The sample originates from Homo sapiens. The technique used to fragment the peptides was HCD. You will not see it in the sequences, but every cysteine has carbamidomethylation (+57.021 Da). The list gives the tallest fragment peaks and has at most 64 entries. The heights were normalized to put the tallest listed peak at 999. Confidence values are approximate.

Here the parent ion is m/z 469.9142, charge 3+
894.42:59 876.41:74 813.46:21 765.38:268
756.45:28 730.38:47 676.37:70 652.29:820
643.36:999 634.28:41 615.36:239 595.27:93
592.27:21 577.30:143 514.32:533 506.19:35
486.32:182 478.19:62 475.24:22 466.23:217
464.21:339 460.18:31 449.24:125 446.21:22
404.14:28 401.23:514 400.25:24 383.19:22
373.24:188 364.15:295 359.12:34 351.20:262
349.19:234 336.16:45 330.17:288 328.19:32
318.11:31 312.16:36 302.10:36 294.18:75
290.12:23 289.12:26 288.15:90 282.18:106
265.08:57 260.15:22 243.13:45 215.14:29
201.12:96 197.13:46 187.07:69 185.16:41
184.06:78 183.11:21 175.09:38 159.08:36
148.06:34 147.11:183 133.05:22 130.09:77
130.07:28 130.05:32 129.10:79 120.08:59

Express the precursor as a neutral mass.
1406.721 Da; that is (m/z − 1.00728) times 3.

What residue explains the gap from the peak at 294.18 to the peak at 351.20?
The spacing comes out at 57.02. That corresponds to glycine (G), residue mass 57.02.

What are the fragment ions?
147.11 y1 | 294.18 y2 | 351.20 y3 | 466.23 y4 | 595.27 y5 | 652.29 y6 | 765.38 y7 | 894.42 y8 | 288.15 b2 | 401.23 b3 | 514.32 b4 | 643.36 b5 | 756.45 b6 | 813.46 b7 | 129.10 y1-H2O | 130.09 y1-NH3 | 634.28 y6-H2O | 876.41 y8-H2O | 260.15 a2 | 373.24 a3 | 486.32 a4 | 615.36 a5 | 159.08 internal-GE-CO | 187.07 internal-GE | 215.14 internal-LE-CO | 243.13 internal-LE | 302.10 internal-GED | 359.12 internal-GEDG | 120.08 immonium F

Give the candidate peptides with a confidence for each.
RMILELGEDGFK 0.99